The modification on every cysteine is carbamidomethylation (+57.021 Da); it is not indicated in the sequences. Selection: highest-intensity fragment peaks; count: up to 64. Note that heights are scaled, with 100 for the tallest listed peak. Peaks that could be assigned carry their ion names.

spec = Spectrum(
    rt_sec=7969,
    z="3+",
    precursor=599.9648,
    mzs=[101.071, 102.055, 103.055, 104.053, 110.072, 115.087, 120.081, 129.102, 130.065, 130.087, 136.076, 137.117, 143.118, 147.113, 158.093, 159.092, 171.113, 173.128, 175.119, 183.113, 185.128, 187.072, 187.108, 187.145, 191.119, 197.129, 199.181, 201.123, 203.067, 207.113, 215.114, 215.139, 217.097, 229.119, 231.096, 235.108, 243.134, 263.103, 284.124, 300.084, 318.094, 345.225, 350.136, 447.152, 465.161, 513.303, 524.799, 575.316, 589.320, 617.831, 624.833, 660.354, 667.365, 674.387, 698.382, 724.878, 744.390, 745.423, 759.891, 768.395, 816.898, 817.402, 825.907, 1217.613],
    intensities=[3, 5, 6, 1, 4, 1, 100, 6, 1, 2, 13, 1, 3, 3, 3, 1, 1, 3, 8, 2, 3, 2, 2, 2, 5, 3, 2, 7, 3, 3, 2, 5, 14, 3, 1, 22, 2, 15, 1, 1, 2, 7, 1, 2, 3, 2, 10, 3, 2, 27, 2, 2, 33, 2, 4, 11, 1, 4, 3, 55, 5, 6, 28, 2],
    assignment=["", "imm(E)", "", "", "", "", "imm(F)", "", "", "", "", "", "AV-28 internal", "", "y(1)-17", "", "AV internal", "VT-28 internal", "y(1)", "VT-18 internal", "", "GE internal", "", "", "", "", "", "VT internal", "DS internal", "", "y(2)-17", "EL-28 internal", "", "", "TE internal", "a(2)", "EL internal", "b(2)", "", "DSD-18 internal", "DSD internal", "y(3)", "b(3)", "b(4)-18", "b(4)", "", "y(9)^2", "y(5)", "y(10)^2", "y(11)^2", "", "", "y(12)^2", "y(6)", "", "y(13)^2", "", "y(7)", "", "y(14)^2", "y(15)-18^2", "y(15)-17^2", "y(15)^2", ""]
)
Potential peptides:
  FDSDVGEFRAVTELGR | 0.99
Modified residues: none; Molecular formula: C78H120N22O27; Mass error: +1.8 ppm; Backbone bonds with an ion: 12 of 15

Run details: The sample is from Homo sapiens. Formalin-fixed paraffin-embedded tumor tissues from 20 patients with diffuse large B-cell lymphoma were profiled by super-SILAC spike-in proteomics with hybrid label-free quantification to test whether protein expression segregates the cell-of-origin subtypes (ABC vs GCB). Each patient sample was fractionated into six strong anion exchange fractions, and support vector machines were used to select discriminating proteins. Sample conditions: material: formalin-fixed paraffin-embedded tumor tissue; clinical group: diffuse large B-cell lymphoma; mixed: patient tumor and super-SILAC cell line standard; extract: tryptic peptides, strong anion exchange fractionation. Digestion: trypsin. MS2 fragmentation method: HCD.